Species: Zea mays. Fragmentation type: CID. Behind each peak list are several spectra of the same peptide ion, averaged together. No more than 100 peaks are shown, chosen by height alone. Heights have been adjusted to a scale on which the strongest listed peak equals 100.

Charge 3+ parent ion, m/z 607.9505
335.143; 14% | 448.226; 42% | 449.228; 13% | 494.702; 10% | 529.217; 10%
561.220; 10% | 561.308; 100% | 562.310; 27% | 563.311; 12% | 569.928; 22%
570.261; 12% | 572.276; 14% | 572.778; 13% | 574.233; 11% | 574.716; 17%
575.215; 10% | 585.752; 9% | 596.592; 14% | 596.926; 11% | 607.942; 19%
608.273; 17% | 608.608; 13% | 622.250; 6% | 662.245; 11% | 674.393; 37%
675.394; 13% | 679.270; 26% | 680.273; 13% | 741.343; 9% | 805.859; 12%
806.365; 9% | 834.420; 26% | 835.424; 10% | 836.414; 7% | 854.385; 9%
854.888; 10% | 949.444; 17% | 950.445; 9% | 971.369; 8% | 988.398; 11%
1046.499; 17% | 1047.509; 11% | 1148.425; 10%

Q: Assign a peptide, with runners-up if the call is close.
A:
  NPESHGGPPDC(+57.02)ILLC(+57.02)R (very strong)

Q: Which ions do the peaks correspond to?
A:
ion	m/z
y(4)	561.308
y(3)	448.226
y(5)	674.393
y(4) M+1	562.310
y(6)	834.420
b(7)	679.270
y(15)+++	569.928
precursor+++	607.942
precursor+++ M+1	608.273
y(8)	1046.499
y(7)	949.444
b(11)++	574.716
y(9)++	572.276
y(2)	335.143
y(9)++ M+1	572.778
precursor+++ M+2	608.608
y(5) M+1	675.394
b(7) M+1	680.273
y(3) M+1	449.228
y(4) M+2	563.311
y(14)++	805.859
y(15)+++ M+1	570.261
b(7)-NH3	662.245
y(8) M+1	1047.509
b(10)	988.398
b(11)	1148.425
b(10)++	494.702
y(6) M+1	835.424
b(11)++ M+1	575.215
y(15)++ M+1	854.888
y(7) M+1	950.445
y(15)++	854.385
y(13)++	741.343
y(14)++ M+1	806.365
b(10)-NH3	971.369
y(6) M+2	836.414
b(6)	622.250